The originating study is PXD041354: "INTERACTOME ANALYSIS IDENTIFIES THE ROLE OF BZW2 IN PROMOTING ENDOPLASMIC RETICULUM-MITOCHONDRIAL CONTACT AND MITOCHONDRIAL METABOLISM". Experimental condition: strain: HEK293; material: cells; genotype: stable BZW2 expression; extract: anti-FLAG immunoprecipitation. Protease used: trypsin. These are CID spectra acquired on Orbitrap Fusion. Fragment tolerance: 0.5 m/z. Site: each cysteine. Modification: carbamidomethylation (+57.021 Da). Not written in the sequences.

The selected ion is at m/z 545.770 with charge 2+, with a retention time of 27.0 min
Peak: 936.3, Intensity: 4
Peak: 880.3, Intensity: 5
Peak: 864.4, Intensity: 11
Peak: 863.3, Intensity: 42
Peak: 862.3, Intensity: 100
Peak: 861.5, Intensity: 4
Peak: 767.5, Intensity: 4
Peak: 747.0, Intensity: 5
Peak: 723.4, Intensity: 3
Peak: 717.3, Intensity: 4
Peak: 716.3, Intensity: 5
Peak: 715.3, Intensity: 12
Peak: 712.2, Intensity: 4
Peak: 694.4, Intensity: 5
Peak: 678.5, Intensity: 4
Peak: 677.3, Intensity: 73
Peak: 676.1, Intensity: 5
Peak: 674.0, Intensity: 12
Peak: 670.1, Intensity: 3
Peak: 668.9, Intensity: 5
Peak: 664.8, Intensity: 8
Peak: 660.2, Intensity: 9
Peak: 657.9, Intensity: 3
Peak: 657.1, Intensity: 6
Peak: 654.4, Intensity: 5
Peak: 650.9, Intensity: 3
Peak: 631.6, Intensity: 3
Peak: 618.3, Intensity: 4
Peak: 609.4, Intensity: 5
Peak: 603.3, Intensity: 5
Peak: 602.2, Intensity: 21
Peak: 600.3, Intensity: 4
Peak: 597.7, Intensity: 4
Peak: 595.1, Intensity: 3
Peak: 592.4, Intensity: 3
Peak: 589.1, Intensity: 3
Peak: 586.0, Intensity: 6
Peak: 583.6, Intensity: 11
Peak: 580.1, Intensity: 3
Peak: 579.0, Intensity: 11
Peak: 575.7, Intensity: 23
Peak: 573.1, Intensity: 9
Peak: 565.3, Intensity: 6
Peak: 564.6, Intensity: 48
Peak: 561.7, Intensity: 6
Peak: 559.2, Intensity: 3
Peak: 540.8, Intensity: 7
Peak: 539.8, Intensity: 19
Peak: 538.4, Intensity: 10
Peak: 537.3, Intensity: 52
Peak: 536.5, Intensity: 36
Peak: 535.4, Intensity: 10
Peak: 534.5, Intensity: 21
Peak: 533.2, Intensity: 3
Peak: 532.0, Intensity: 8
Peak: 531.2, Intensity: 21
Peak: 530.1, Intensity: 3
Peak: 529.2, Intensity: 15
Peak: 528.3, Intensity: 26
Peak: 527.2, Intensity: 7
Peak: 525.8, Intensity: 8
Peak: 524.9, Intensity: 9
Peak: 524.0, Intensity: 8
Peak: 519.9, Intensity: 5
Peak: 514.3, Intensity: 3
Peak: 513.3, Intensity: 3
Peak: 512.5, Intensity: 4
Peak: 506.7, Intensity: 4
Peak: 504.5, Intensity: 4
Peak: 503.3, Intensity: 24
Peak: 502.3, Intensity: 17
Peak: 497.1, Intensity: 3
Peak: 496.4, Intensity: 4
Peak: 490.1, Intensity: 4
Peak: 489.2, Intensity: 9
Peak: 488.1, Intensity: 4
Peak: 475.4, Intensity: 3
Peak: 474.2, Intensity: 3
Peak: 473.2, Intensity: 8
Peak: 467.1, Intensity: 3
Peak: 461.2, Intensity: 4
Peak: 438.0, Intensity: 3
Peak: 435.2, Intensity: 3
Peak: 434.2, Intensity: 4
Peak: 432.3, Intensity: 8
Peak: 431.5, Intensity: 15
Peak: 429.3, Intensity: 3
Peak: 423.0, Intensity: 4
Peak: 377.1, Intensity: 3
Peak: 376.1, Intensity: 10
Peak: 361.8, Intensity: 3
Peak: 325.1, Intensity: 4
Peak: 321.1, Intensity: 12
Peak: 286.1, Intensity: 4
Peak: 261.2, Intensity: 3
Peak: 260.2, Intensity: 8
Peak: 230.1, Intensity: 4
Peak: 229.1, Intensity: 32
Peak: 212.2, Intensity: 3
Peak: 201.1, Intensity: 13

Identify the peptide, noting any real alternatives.
VEFLECSAK(+8.01) - very strong, 99%

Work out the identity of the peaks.
201.1: a2, 229.1: b2, 376.1: b3, 377.1: b3 isotope, 473.2: y4, 474.2: y4 isotope, 489.2: b4, 490.1: b4 isotope, 536.5: prec-H2O++, 600.3: b5-H2O, 602.2: y5, 603.3: y5 isotope, 618.3: b5, 715.3: y6, 716.3: y6 isotope, 862.3: y7, 863.3: y7 isotope, 936.3: b8

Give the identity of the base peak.
The peak at m/z 862.3 is the ion y7, which here means the last 7 residues (FLECSAK), charge 1+.

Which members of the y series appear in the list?
y4, y5, y6 and y7.